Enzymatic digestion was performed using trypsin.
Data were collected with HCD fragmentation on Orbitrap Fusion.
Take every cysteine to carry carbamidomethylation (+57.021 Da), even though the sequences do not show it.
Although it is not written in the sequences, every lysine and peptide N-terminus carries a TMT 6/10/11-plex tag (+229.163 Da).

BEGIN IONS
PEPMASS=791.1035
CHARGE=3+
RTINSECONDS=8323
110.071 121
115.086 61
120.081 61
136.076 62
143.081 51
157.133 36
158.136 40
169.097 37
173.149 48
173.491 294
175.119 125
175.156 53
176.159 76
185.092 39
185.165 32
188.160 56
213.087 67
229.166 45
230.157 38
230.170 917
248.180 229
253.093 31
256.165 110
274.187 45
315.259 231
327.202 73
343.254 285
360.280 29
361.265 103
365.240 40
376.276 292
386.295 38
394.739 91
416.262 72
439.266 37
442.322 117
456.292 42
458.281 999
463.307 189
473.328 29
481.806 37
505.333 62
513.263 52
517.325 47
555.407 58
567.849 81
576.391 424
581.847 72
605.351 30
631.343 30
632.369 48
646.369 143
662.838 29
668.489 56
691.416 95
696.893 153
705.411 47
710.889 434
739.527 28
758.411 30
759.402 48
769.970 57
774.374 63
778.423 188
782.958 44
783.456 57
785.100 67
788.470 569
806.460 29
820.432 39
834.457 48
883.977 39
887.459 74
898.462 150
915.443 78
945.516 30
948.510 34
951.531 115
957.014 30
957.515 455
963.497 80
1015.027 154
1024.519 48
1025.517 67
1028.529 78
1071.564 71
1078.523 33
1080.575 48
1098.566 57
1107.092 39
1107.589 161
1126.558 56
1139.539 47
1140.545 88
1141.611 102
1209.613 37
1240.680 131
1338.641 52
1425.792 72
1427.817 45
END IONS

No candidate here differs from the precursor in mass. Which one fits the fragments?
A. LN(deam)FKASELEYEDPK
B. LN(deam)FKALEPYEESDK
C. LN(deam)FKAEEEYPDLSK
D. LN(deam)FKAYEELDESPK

LN(deam)FKAEEEYPDLSK (C).

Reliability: 99%
Peak labels: 376.276 -> y1 +K, 463.307 -> y2 +S, 576.391 -> y3 +L, 691.416 -> y4 +D, 788.470 -> y5 +P, 394.739 -> y5^2+, 951.531 -> y6 +Y, 1080.575 -> y7 +E, 1209.613 -> y8 +E, 883.977 -> y11^2+ +KAE, 957.515 -> y12^2+ +F, 1015.027 -> y13^2+ +N(deam), 343.254 -> b1 +L, 458.281 -> b2 +N(deam), 605.351 -> b3 +F, 481.806 -> b4^2+ +K, 517.325 -> b5^2+ +A, 581.847 -> b6^2+ +E, 646.369 -> b7^2+ +E, 710.889 -> b8^2+ +E, 898.462 -> b11^2+ +YPD, 948.510 -> y12-18^2+, 315.259 -> a1, 785.100 -> prec-18^3+, 185.092 -> internal PD-28, 213.087 -> internal PD, 505.333 -> internal FK, 705.411 -> internal FKAE, 120.081 -> imm F, 136.076 -> imm Y, 230.170 -> cleaved tag